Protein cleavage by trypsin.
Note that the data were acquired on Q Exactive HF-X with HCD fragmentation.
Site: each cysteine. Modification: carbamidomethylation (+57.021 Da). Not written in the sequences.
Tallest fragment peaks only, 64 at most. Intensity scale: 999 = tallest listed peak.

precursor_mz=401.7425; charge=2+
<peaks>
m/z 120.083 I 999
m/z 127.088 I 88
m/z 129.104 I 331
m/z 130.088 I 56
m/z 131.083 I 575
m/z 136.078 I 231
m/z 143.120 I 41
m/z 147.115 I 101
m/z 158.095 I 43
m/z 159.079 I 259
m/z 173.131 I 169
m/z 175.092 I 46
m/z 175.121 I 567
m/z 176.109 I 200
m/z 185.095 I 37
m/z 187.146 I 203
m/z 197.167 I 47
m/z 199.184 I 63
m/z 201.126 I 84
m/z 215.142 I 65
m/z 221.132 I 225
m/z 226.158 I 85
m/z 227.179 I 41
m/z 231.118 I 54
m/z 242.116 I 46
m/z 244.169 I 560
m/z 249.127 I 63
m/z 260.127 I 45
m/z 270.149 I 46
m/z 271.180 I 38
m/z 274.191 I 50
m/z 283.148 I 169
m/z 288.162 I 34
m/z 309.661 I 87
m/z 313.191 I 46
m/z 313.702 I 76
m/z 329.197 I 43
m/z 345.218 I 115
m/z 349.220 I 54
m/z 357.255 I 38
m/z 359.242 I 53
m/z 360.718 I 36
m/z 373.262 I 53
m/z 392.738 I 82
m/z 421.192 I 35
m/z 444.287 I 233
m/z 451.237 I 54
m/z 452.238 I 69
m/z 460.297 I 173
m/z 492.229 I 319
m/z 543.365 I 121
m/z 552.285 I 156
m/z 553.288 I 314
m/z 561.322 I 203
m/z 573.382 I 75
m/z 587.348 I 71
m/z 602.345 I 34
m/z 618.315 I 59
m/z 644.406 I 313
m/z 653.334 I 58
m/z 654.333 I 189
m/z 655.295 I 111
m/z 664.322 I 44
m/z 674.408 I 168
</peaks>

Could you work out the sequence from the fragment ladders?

Since the precursor at m/z 401.7425 has charge 2+, its neutral mass is 801.470 Da.

y series, read from the C-terminus, starting from water plus a proton (19.018):
y1 147.115: +128.097 = K
y2 244.169: +97.054 = P
y3 357.255: +113.086 = L/I
y4 444.287: +87.032 = S
y6 644.406: +200.119 = perhaps L/I + S, or T + V (order unknown)
Going from the last y ion to the whole peptide (MH+): 158.07 = perhaps A + S, or G + T (order unknown)

b ladder (N-terminus first), start = proton (1.007):
b2 159.079: +158.072 = perhaps A + S, or G + T (order unknown)
b3 260.127: +101.048 = T

Joining the ladders at b 260.127 and y 444.287: 99.07 = V

Partial sequence: <158.072>TVSLPK. Read L as L or I.

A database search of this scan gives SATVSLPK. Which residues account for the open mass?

Gap 158.072 -> SA (158.069)
Its calculated mass is 801.460 Da, and the precursor gives 801.470.

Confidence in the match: 99%
Explained peaks: y1 (147.115), y2 (244.169), y3 (357.255), y4 (444.287), y6 (644.406), b2 (159.079), b3 (260.127), y1-H2O (129.104), y1-NH3 (130.088), y2-H2O (226.158), y6-H2O²⁺ (313.702), y7-H2O²⁺ (349.220), b3-H2O (242.116), a2 (131.083), prec-H2O²⁺ (392.738), TVS-H2O internal (270.149), TVS internal (288.162)